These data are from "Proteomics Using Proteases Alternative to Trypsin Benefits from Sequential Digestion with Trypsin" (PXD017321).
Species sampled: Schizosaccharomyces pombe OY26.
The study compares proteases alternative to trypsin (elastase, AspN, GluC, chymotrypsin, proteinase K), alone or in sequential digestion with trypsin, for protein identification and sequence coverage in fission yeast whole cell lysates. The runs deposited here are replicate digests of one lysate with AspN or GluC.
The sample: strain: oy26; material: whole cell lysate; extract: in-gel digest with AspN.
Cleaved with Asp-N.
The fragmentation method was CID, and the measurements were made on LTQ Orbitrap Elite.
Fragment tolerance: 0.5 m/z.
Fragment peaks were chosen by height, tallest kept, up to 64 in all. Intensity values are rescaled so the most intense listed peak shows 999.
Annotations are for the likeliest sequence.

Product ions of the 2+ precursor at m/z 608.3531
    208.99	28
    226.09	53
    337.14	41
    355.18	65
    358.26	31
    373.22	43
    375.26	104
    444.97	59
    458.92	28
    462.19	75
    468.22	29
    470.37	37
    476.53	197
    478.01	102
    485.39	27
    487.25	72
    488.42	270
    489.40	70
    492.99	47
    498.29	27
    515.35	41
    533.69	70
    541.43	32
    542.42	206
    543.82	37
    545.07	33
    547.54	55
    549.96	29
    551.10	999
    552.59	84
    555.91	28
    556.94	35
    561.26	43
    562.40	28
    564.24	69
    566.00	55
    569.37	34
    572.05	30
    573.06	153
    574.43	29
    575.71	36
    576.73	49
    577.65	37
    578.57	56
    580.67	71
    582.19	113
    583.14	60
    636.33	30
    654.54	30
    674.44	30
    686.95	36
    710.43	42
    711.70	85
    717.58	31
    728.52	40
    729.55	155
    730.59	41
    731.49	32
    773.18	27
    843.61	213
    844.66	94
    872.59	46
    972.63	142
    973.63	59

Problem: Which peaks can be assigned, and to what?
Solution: 226.09 b2-H2O; 355.18 b3-H2O; 358.26 y3-NH3; 373.22 b3; 375.26 y3; 478.01 y8-H2O++; 487.25 b4; 488.42 y4; 489.40 y4 13C; 551.10 y9++; 710.43 b6-H2O; 728.52 b6; 729.55 y6; 730.59 y6 13C; 843.61 y7; 844.66 y7 13C; 972.63 y8; 973.63 y8 13C

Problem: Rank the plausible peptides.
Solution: DKENKILSIR
How sure: probable